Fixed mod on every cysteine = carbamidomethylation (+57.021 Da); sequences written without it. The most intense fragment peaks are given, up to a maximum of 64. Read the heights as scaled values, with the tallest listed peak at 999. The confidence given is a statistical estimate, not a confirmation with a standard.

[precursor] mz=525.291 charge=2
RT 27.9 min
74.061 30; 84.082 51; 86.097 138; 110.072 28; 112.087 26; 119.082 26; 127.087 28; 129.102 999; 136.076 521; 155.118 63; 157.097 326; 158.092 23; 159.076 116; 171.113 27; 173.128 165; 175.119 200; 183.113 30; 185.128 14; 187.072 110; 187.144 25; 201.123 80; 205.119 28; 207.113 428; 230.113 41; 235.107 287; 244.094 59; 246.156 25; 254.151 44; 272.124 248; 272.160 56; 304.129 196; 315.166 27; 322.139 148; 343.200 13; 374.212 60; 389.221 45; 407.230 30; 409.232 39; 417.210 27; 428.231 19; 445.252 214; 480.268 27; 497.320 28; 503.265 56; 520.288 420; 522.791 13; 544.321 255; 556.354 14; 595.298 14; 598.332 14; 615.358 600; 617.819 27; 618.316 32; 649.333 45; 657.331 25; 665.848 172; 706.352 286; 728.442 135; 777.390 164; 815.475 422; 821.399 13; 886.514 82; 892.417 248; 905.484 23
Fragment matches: 86.097 (Imm-L/I), 112.087 (Imm-R-NH3), 136.076 (Imm-Y), 158.092 (y1-NH3), 159.076 (AS internal), 171.113 (AV internal), 173.128 (SI-CO internal), 175.119 (y1), 183.113 (SI-H2O internal), 185.128 (IA internal), 201.123 (SI internal), 207.113 (a2), 235.107 (b2), 246.156 (y2), 254.151 (ASI-H2O internal), 272.160 (ASI internal), 304.129 (b3-H2O), 322.139 (b3), 343.200 (ASIA internal), 374.212 (y3), 417.210 (b4-H2O), 445.252 (y4), 544.321 (y5), 598.332 (y6-NH3), 615.358 (y6), 728.442 (y7), 815.475 (y8), 886.514 (y9)
Match: YASIAVAQAR
Estimated confidence: very high
Mods: none; Molecular formula: C46H76N14O14; Calculated monoisotopic mass: 1048.5665 Da; Intensity explained: 53%; Cleavages seen: 9 of 9; Residues the ladder does not order: none

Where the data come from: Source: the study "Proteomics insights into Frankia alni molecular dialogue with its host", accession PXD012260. Organism(s): Frankia alni ACN14a. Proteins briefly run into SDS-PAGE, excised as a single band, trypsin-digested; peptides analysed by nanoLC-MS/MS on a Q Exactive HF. Recorded for this sample: strain: ACN14a. The proteins had been digested by trypsin.